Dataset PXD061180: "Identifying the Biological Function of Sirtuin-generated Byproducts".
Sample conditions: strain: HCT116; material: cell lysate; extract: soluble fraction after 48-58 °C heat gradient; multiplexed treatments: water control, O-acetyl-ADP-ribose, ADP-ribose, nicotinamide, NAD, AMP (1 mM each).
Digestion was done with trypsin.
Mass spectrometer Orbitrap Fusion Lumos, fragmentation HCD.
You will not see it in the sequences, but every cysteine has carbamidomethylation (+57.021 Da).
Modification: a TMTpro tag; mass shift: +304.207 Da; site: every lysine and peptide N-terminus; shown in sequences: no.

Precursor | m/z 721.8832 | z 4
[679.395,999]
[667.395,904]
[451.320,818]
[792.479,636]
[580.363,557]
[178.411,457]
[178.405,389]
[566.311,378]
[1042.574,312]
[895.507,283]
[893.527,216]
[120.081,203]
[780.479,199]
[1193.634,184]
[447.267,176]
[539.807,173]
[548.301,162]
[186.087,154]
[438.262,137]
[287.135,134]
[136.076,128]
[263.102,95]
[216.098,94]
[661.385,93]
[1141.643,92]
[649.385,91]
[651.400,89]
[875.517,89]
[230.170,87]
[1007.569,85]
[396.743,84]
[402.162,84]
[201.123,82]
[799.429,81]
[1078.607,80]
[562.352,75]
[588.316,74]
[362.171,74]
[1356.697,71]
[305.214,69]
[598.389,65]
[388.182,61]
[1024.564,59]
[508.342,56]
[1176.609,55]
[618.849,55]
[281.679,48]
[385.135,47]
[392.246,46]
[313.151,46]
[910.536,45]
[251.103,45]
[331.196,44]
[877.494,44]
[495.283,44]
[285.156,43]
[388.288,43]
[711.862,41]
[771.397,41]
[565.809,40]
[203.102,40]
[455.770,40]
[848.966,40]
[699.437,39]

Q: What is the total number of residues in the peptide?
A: It contains 21 residues.

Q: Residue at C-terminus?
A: Lysine (K)

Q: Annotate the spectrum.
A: [(120.08, "imm(F)"), (136.08, "imm(Y)"), (186.09, "internal NA"), (201.12, "internal SL"), (203.10, "internal TT"), (216.10, "internal TN"), (263.10, "internal FD"), (281.68, "y2-H2O(2+)"), (285.16, "internal GQV"), (287.14, "internal TNA"), (305.21, "intact tag"), (362.17, "internal VFD"), (388.18, "internal TTGQ"), (392.25, "b1"), (402.16, "internal TNAD"), (451.32, "y1"), (548.30, "b3-H2O"), (562.35, "y2-H2O"), (566.31, "b3"), (580.36, "y2"), (649.39, "y3-H2O"), (651.40, "a4"), (661.39, "b4-H2O"), (667.40, "y3"), (679.40, "b4"), (780.48, "y4"), (792.48, "b5"), (875.52, "b6-H2O"), (877.49, "y5-H2O"), (893.53, "b6"), (895.51, "y5"), (1007.57, "b7"), (1024.56, "y6-H2O"), (1042.57, "y6"), (1078.61, "b8"), (1141.64, "y7"), (1176.61, "b9-NH3"), (1193.63, "b9"), (1356.70, "b10")]

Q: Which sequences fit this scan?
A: SSSLLTNADYTTGQVFDLSEK (firm)

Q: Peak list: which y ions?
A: y1, y2, y3, y4, y5, y6 and y7.

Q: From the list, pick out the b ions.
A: b1, b3, b4, b5, b6, b7, b8, b9 and b10.

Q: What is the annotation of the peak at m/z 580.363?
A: m/z 580.363 is identified as y2, representing the last 2 residues (EK), charge 1+.

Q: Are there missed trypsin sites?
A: Count: 0.